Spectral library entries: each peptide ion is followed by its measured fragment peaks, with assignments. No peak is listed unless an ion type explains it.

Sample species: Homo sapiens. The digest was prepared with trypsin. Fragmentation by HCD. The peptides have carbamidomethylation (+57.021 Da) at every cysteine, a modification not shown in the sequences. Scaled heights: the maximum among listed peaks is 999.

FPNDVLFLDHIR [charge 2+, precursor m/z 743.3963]
120.08 155 imm F
175.12 142 y1
185.16 214 internal VL-CO
212.10 105 internal PN
213.16 201 internal VL
217.13 171 a2
230.08 63 internal ND
245.13 62 b2
288.20 32 y2
327.13 403 internal PND
329.15 61 internal NDV
359.17 34 b3
425.26 544 y3
426.20 269 internal PNDV
474.20 303 b4
539.29 45 internal PNDVL
540.29 213 y4
545.28 180 a5
573.27 173 b5
621.34 39 y10++
653.37 312 y5
660.86 40 y11-H2O++
661.36 53 y11-H2O++ 13C
669.86 513 y11++
686.36 136 b6
734.40 41 precursor-H2O++
734.88 186 precursor-NH3++
782.43 52 y6-H2O
800.44 786 y6
913.52 999 y7
1012.59 323 y8
1127.63 298 y9
1241.67 398 y10
Confidence: 99%

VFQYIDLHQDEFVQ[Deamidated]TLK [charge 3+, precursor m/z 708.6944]
110.07 114 imm H
120.08 999 imm F
129.10 84 y1-H2O
130.09 71 y1-NH3
136.08 85 imm Y
147.11 83 y1
219.15 784 a2
247.14 162 b2
251.15 111 internal LH
260.20 66 y2
276.13 163 internal FQ
361.24 117 y3
375.20 96 b3
392.18 81 internal YID
439.20 51 internal FQY
472.28 63 y4-H2O
490.29 83 y4
494.24 36 internal DLHQ
589.36 59 y5
623.31 249 y10++
679.86 86 y11++
736.42 55 y6
737.37 132 y12++
793.91 73 y13++
865.47 61 y7
875.44 145 y14++
930.46 148 y15-H2O++
930.96 251 y15-NH3++
939.47 27 y15++
980.49 118 y8
1013.00 90 y16++
1090.55 35 y9-H2O
1091.53 79 y9-NH3
1108.55 143 y9
1245.61 113 y10
Confidence: 99%